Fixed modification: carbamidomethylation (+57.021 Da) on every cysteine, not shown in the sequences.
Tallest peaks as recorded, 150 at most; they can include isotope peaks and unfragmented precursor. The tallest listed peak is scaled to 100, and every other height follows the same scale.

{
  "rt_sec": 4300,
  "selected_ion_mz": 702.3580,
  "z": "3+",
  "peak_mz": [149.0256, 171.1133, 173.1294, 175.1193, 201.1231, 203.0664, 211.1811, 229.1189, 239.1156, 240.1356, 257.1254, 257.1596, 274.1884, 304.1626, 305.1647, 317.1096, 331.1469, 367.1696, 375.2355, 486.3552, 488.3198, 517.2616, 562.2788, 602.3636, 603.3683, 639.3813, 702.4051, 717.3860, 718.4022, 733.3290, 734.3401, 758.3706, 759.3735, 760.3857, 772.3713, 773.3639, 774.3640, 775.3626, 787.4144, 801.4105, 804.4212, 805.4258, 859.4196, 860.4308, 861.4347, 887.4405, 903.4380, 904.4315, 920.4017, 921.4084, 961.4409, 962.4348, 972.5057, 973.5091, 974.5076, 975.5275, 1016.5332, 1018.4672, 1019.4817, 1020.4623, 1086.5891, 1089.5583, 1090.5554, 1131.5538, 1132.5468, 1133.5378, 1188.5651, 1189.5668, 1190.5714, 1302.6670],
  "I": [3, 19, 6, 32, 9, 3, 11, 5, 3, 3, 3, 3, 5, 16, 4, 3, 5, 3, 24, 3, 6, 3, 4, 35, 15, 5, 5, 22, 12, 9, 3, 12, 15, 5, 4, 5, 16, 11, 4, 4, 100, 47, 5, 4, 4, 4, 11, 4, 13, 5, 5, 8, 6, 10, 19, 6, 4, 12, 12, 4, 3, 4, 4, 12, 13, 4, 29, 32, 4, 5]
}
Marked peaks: 175.12 = y(1), 274.19 = y(2), 375.24 = y(3), 488.32 = y(4), 602.36 = y(5), 717.39 = y(6), 804.42 = y(7), 1089.56 = y(10), 171.11 = b(2), 331.15 = b(3), 903.44 = b(8), 1016.53 = b(9), 1131.55 = b(10), 1188.57 = b(11), 257.16 = y(2)-NH3, 173.13 = int(SL-CO), 201.12 = int(SL), 203.07 = int(SD), 229.12 = int(DL), 317.11 = int(SDN), 603.37 = y(5) iso1, 805.43 = y(7) iso1, 1090.56 = y(10) iso1, 1189.57 = b(11) iso1, 1190.57 = b(11) iso2
Candidate sequences:
- GICSLRTDLDGISDNITVR [almost certain]
PTMs: only the fixed ones; Formula: C86H149N27O32S; Monoisotopic mass: 2104.0583 Da; Precursor mass error: -2.9 ppm; Share of listed intensity explained: 58%; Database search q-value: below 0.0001; Neutral mass: 2104.052 Da
Probably mixed in: THQYELM(ox)VILTPEIDER (3+, m/z 701.69): 239.12 = b(2), 304.16 = y(2), 758.37 = y(6), 859.42 = y(7), 972.51 = y(8), 1018.47 = b(8)

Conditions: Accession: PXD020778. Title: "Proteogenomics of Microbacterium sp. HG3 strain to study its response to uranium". The sample derives from Microbacterium sp. The study examines the proteome of Microbacterium sp. HG3 exposed to 10 µM uranyl nitrate compared with unexposed control cultures. Samples were taken 30 min, 4 h and 24 h after exposure, and spectra were searched against a protein database derived from the strain's complete genome. Recorded for this sample: strain: HG3. The digesting enzyme was trypsin. Measured on Q Exactive HF.